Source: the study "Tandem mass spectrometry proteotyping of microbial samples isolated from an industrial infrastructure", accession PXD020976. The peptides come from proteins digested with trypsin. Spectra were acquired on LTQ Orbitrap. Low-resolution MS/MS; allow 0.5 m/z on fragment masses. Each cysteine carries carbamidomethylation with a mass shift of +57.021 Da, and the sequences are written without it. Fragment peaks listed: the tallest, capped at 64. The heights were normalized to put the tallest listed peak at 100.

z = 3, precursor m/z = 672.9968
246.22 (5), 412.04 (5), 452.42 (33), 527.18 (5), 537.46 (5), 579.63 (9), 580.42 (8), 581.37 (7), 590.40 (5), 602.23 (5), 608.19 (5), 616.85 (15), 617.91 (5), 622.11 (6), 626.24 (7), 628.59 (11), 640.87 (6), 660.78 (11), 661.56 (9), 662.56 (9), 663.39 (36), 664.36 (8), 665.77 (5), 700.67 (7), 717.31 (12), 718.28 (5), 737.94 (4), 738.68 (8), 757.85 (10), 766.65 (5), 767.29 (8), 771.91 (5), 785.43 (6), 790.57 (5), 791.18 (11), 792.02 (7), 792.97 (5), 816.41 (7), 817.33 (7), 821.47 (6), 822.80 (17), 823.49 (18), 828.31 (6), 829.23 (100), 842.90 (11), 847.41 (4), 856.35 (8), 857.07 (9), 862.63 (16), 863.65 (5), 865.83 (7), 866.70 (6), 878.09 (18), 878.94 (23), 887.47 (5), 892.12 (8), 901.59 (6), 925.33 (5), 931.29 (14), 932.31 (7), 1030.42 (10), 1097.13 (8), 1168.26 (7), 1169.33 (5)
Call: YAAPDTGTTTLSAYTSTAPK - highly likely
Modified residues: none | Theoretical neutral mass: 2015.9688 Da | Share of listed intensity explained: 14% | Neutral mass: 2015.969 Da
Assigned peaks: 616.85 = b13-H2O^2, 842.90 = b17-H2O^2, 757.85 = b15^2, 662.56 = y13-H2O^2, 767.29 = y7, 892.12 = y18^2, 856.35 = y17^2, 821.47 = y8-NH3, 925.33 = y9, 887.47 = b18^2, 590.40 = b12^2